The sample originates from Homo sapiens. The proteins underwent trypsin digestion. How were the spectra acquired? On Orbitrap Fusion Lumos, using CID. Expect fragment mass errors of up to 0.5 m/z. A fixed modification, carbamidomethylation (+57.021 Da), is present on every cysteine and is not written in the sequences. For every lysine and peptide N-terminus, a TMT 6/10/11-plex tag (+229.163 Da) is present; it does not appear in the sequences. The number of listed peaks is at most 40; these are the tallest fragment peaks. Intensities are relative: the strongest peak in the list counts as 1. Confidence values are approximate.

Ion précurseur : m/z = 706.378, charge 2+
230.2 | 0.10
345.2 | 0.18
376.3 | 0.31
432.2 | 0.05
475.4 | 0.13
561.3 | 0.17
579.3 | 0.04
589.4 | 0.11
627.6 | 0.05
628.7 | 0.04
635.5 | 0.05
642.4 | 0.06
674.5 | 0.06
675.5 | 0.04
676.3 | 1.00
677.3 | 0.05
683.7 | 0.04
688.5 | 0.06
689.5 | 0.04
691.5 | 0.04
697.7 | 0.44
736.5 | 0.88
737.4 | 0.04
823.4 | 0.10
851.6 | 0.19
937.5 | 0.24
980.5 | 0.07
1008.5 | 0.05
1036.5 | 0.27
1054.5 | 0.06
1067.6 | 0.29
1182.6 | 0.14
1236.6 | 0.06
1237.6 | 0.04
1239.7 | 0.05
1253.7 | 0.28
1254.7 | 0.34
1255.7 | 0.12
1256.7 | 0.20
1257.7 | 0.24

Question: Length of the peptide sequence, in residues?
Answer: A total of 8 residues.

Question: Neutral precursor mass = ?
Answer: From (m/z − 1.00728) × 2 we get 1410.741 Da.

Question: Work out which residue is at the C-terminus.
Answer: It is lysine (K).

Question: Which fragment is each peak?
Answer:
| m/z | ion |
|---|---|
| 376.3 | y1+ +K |
| 475.4 | y2+ +V |
| 589.4 | y3+ +N |
| 736.5 | y4+ +F |
| 851.6 | y5+ +D |
| 980.5 | y6+ +E |
| 1067.6 | y7+ +S |
| 345.2 | b1+ +D |
| 432.2 | b2+ +S |
| 561.3 | b3+ +E |
| 676.3 | b4+ +D |
| 823.4 | b5+ +F |
| 937.5 | b6+ +N |
| 1036.5 | b7+ +V |
| 1008.5 | a7+ |
| 697.7 | precursor-H2O++ |
| 677.3 | b4+ isotope |
| 737.4 | y4+ isotope |

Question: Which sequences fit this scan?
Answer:
  DSEDFNVK (prob. 99%)

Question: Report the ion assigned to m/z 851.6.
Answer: Peak m/z 851.6 -> y5+: the last 5 residues (DFNVK), charge 1+.

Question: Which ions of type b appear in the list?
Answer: b1, b2, b3, b4, b5, b6 and b7.

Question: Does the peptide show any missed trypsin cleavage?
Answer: Count: 0.

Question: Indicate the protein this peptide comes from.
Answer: tRNA pseudouridine(38/39) synthase (PUS3, Q9BZE2), residues 141 to 148.